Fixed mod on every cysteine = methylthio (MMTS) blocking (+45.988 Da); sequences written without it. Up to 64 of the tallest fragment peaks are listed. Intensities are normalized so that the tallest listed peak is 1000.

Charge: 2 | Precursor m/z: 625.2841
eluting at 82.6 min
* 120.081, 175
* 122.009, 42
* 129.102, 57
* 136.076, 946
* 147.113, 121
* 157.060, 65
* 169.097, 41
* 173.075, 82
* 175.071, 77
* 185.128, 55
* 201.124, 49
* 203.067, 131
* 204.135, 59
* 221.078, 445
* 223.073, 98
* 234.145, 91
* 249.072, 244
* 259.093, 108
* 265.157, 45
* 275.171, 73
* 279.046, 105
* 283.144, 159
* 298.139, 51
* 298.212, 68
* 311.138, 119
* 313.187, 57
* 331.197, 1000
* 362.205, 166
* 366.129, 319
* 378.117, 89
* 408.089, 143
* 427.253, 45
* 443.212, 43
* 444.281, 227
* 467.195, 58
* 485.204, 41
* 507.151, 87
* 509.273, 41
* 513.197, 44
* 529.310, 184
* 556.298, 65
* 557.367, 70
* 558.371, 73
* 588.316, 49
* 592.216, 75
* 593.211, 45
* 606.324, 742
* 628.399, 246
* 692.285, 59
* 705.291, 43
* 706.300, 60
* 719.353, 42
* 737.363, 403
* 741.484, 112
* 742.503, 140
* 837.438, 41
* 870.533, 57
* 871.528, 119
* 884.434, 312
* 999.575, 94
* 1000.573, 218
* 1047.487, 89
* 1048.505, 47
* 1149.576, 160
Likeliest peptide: SDYFMPFSAGK [very high]
Modifications: none; Chemical formula: C58H80N12O17S; Calculated monoisotopic mass: 1248.5485 Da; Precursor mass error: +4.1 ppm; Explained intensity: 44%; Bonds covered: 9 of 10; Precursor neutral mass: 1248.554 Da
What each peak is:
* 120.081, 175 Imm-F
* 122.009, 42 unknown
* 129.102, 57 y1-H2O
* 136.076, 946 Imm-Y
* 147.113, 121 y1
* 157.060, 65 unknown
* 169.097, 41 unknown
* 173.075, 82 unknown
* 175.071, 77 a2
* 185.128, 55 unknown
* 201.124, 49 unknown
* 203.067, 131 b2
* 204.135, 59 y2
* 221.078, 445 unknown
* 223.073, 98 unknown
* 234.145, 91 unknown
* 249.072, 244 unknown
* 259.093, 108 unknown
* 265.157, 45 unknown
* 275.171, 73 y3
* 279.046, 105 unknown
* 283.144, 159 int YF-CO
* 298.139, 51 unknown
* 298.212, 68 unknown
* 311.138, 119 int YF
* 313.187, 57 unknown
* 331.197, 1000 unknown
* 362.205, 166 y4
* 366.129, 319 b3
* 378.117, 89 unknown
* 408.089, 143 unknown
* 427.253, 45 unknown
* 443.212, 43 unknown
* 444.281, 227 unknown
* 467.195, 58 unknown
* 485.204, 41 a4
* 507.151, 87 unknown
* 509.273, 41 y5
* 513.197, 44 b4
* 529.310, 184 unknown
* 556.298, 65 unknown
* 557.367, 70 unknown
* 558.371, 73 unknown
* 588.316, 49 y6-H2O
* 592.216, 75 unknown
* 593.211, 45 unknown
* 606.324, 742 y6
* 628.399, 246 unknown
* 692.285, 59 unknown
* 705.291, 43 unknown
* 706.300, 60 unknown
* 719.353, 42 y7-H2O
* 737.363, 403 y7
* 741.484, 112 unknown
* 742.503, 140 unknown
* 837.438, 41 unknown
* 870.533, 57 unknown
* 871.528, 119 unknown
* 884.434, 312 y8
* 999.575, 94 unknown
* 1000.573, 218 unknown
* 1047.487, 89 y9
* 1048.505, 47 unknown
* 1149.576, 160 unknown

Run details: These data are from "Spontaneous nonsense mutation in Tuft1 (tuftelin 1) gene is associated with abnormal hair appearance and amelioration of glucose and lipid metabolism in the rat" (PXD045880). Sample origin: Rattus norvegicus. Experimental condition: strain: BXH6 recombinant inbred; material: liver; genotype: Tuft1 nonsense mutant. Protease for the digest: trypsin. Note that the data were acquired on Orbitrap Exploris 480 with HCD fragmentation.